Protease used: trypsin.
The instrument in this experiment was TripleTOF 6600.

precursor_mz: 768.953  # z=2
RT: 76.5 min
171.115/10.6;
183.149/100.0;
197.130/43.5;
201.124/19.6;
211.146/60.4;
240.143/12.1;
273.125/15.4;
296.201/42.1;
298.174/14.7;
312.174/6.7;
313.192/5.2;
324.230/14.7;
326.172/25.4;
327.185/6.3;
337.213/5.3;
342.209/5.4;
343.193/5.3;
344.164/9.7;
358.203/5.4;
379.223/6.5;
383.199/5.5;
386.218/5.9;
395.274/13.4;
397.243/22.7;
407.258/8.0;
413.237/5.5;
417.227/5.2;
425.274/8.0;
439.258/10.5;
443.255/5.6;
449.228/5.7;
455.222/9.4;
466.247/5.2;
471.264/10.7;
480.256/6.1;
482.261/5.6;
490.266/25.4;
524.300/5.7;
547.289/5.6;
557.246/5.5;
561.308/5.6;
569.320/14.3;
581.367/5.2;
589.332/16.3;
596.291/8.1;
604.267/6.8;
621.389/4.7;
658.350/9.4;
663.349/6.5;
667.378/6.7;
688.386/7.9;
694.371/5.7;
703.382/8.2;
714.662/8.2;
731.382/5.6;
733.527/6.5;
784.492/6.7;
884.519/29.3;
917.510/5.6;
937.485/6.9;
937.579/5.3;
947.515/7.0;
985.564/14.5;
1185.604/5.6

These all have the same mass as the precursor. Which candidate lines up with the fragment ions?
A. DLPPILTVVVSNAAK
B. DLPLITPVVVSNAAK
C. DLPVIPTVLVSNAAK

DLPLITPVVVSNAAK, option B. Matched b and y ions per candidate: 4 for A, 7 for B and 3 for C.

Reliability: 99%
What each peak is:
- internal PVV, 296.201
- y9+, 884.519
- b3+, 326.172
- y5+, 490.266
- internal TPVV, 397.243
- a2+, 201.124
- y6+, 589.332
- a3+, 298.174
- internal LPL, 324.230
- y10+, 985.564
- b4+, 439.258
- internal PLIT, 425.274
- y7+, 688.386